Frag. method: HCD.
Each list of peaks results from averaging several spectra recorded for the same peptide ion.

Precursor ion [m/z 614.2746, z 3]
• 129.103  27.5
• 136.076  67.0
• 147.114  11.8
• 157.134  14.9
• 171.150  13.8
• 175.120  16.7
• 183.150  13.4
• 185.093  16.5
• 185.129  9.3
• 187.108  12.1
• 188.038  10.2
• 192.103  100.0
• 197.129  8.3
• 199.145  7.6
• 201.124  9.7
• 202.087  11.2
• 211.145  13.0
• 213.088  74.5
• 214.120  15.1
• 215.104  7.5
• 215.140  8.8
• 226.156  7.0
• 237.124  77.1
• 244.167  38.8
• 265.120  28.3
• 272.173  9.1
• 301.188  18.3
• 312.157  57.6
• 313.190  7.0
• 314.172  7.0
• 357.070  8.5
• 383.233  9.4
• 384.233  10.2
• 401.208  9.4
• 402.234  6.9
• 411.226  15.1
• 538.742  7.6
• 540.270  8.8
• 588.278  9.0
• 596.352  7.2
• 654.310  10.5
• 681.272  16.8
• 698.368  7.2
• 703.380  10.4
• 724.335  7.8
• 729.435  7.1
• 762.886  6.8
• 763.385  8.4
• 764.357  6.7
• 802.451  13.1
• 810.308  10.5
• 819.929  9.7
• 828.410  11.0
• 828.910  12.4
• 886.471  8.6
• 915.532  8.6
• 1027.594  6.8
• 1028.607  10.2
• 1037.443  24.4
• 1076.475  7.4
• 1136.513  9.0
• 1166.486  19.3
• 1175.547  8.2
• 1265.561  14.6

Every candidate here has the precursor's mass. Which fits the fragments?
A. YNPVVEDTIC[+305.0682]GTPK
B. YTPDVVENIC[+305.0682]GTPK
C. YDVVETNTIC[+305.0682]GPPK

B

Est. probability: 0.99
Marked peaks: y1+ 147.11 | y2+ 244.17 | y4+ 402.23 | y5+ 810.31 | y7+ 1037.44 | y8+ 1166.49 | y9+ 1265.56 | b2+ 265.12 | y1-H2O+ 129.10 | y2-H2O+ 226.16 | a2+ 237.12 | int. PDV 312.16 | int. DVV 314.17 | int. PDVV 411.23 | int. PDVVE 540.27 | int. PDVVEN 654.31 | imm Y 136.08